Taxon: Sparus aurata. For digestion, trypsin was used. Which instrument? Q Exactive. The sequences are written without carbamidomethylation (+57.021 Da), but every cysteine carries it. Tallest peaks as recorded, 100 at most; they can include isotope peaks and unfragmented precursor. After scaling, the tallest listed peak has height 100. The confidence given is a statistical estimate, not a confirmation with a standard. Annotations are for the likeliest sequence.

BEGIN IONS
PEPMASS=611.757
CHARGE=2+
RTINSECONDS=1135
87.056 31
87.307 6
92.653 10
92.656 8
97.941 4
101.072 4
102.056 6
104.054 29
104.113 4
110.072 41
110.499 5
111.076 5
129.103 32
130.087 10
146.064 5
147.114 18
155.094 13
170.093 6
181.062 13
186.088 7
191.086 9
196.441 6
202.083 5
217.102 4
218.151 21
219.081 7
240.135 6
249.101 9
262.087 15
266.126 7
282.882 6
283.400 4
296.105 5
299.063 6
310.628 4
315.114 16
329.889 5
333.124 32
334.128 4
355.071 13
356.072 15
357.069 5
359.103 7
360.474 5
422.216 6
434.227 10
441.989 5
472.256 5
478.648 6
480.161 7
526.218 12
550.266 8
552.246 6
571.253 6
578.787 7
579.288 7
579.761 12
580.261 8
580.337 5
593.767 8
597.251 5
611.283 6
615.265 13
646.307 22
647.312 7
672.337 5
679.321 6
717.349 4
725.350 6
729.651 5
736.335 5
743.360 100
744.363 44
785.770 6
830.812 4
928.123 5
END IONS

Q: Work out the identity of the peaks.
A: 87.056 (imm(N)); 102.056 (imm(E)); 104.054 (imm(M)); 129.103 (y1-18); 130.087 (y1-17); 147.114 (y1); 191.086 (a2); 218.151 (y2); 219.081 (b2); 266.126 (y5-18^2); 315.114 (b3-18); 333.124 (b3); 334.128 (b3 iso1); 434.227 (y4); 480.161 (b4); 526.218 (internal PPDSE); 579.761 (precursor-64^2); 580.261 (precursor-64^2 iso1); 597.251 (internal PPDSEA); 646.307 (y6); 647.312 (y6 iso1); 725.350 (y7-18); 743.360 (y7); 744.363 (y7 iso1)

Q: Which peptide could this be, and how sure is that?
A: MSNM[Oxidation]PPDSEAK (0.99)